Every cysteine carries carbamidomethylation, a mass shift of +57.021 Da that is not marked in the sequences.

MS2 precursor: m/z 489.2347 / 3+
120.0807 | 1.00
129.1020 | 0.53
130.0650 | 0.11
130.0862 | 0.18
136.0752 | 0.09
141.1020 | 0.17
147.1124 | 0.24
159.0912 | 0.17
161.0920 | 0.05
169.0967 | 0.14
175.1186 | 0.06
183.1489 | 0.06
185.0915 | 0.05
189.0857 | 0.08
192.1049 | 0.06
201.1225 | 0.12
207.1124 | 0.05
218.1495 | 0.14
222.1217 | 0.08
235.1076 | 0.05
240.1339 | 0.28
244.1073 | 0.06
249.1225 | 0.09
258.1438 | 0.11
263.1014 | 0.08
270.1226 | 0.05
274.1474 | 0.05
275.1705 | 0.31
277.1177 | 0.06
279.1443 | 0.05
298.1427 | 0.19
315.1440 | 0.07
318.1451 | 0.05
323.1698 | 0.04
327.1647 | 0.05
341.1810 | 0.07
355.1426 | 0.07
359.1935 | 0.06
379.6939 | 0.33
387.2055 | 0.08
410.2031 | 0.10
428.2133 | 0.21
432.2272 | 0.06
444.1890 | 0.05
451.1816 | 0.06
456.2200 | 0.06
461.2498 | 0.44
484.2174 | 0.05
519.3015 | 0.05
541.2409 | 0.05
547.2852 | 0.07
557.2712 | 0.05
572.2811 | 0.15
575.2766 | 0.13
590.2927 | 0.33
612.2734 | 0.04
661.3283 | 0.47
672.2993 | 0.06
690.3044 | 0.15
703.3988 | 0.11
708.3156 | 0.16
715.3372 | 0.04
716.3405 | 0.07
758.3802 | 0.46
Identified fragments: 120.0807 -> imm. F | 129.1020 -> y1-H2O | 130.0862 -> y1-NH3 | 141.1020 -> int PA-CO | 147.1124 -> y1 | 159.0912 -> imm. W | 161.0920 -> int TS-CO | 169.0967 -> int PA | 189.0857 -> int TS | 201.1225 -> y2-NH3 | 207.1124 -> int SF-CO | 218.1495 -> y2 | 235.1076 -> int SF | 240.1339 -> b2-H2O | 244.1073 -> int WG | 258.1438 -> b2 | 263.1014 -> int FD | 275.1705 -> y3 | 315.1440 -> int WGA | 341.1810 -> b3-H2O | 359.1935 -> b3 | 379.6939 -> y7 2+ | 428.2133 -> b4-H2O | 444.1890 -> int AEWG | 451.1816 -> int TSFD | 461.2498 -> y4 | 484.2174 -> int PAEW | 541.2409 -> int PAEWG | 572.2811 -> y5-H2O | 575.2766 -> b5-H2O | 590.2927 -> y5 | 612.2734 -> int PAEWGA | 661.3283 -> y6 | 690.3044 -> b6-H2O | 708.3156 -> b6 | 758.3802 -> y7
Peptide: EKTSFDPAEWGAK [99%]
Modified residues: none; Monoisotopic mass: 1464.6885 Da; Precursor mass error: -4.3 ppm; Share of listed intensity explained: 78%; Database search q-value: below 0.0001; Organism: Mus musculus; Measured neutral mass: 1464.682 Da; Residues whose order the peaks leave open: E1-K2, S4-D6

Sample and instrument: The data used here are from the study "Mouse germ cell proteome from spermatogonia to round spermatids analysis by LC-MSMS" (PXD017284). The sample was prepared from Mus musculus. Conditions of this sample: material: male germ cells; time: round spermatids; fraction: fraction 1. The protease here was trypsin. The instrument was Q Exactive HF, and the fragmentation method was HCD.